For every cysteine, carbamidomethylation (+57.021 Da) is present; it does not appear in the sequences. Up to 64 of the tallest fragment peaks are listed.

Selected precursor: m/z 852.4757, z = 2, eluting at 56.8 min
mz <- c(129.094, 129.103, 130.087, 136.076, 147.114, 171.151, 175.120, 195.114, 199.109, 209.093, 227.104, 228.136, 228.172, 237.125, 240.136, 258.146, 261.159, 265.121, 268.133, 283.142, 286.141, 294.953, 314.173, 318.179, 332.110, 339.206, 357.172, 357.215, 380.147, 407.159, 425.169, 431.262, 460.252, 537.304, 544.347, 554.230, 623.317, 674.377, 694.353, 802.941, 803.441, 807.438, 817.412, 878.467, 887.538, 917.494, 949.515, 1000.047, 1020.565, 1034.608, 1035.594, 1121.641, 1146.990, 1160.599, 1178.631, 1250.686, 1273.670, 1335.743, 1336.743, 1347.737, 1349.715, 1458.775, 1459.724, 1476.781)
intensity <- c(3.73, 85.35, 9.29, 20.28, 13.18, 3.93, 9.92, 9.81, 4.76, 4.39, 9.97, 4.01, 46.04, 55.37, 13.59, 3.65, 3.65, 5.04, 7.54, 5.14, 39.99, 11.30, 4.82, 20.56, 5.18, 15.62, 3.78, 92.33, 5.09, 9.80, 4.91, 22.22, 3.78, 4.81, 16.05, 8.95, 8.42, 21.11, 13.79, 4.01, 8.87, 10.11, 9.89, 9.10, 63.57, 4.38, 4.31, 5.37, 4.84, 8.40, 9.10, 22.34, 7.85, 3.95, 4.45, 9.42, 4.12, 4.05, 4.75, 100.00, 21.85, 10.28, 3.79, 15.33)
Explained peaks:
y12 1347.737
b3 357.215
y1-18 129.103
y8 887.538
b2 228.172
y10 1121.641
y4 431.262
y12(2+) 674.377
y3 318.179
y5 544.347
b3-18 339.206
y13 1476.781
KE-18 internal 240.136
y1 147.114
y13-18 1458.775
EP internal 227.104
b7 817.412
y11 1250.686
y1-17 130.087
y9 1034.608
EP-28 internal 199.109
EP-18 internal 209.093
y14(2+) 802.941
b10 1160.599
KE internal 258.146
y2 261.159
Candidate: VKEPESFPFVILGNK
Est. probability: 99%
Mass error: +4.4 ppm
Explained intensity: 64%
Species: Homo sapiens

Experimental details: Derived from Homo sapiens. How were the ions fragmented? By HCD.